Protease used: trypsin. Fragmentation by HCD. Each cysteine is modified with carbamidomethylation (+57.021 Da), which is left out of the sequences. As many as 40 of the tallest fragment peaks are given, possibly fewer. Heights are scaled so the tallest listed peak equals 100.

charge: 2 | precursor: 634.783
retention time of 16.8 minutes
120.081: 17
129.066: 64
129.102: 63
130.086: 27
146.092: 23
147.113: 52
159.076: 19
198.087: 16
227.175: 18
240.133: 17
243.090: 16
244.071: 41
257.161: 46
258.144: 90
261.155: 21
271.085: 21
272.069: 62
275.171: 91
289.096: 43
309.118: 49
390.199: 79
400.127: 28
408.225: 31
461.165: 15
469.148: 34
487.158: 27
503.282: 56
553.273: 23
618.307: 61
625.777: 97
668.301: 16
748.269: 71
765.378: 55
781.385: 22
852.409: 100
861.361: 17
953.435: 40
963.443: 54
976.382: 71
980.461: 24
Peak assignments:
852.409: y7
625.777: precursor-H2O²⁺
275.171: y2
258.144: y2-NH3
390.199: y3
748.269: b6-H2O
976.382: b8-H2O
129.102: y1-H2O
272.069: b2-NH3
618.307: y5
503.282: y4
765.378: y6
963.443: y8-NH3
147.113: y1
257.161: y2-H2O
289.096: b2
400.127: b3-NH3
487.158: b4-NH3
130.086: y1-NH3
980.461: y8
271.085: b2-H2O
120.081: F immonium
861.361: b7-H2O
Sequence: QCQSFDIDQK (very high)
Formula: C52H81N15O20S
Intensity explained: 73%
Bonds covered: 8 of 9
Precursor neutral mass: 1267.551 Da
Residues whose order the peaks leave open: Q1-C2